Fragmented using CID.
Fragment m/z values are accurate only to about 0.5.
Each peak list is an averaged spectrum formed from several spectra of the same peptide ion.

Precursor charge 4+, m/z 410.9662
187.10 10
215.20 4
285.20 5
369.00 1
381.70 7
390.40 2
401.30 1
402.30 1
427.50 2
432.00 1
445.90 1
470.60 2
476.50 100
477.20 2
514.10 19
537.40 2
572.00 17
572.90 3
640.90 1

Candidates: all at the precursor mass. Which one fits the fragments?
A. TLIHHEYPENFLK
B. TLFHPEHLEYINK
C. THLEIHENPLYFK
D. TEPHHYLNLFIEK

Chosen: B (TLFHPEHLEYINK). b and y ions that find a matching peak: 3 for A, 10 for B, 2 for C and 3 for D.

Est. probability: 0.99
Matched peaks: y4 (537.40), y9++ (572.00), y11+++ +FH (476.50), y12+++ +L (514.10), b2 +TL (215.20), a2 (187.10)